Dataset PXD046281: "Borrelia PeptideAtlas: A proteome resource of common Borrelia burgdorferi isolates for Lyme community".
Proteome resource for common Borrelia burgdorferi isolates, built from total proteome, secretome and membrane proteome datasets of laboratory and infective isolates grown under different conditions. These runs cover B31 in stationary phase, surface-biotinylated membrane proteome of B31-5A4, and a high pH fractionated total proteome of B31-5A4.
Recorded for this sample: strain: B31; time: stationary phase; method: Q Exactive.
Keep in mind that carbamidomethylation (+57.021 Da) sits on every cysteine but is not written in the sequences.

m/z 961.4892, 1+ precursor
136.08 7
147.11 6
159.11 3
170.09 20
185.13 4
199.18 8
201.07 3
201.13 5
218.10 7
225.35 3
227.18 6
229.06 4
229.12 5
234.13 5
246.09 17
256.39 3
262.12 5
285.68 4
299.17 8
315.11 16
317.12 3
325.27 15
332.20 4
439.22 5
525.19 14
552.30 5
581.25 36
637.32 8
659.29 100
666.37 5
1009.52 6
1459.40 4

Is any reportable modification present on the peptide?
Yes, report phosphorylation on T5.

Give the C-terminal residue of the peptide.
K, lysine.

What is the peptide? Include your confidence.
ILHNT(ph)RK
Certainty: highly likely, 95%
Alternative assignments: n/a

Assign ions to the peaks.
147.11 y1, 227.18 b2, 659.29 b5, 581.25 y4-NH3, 199.18 a2

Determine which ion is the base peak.
At m/z 659.29: b5, corresponding to the first 5 residues (ILHNT), charge 1+.

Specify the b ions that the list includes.
b2 and b5.

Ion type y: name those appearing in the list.
y1.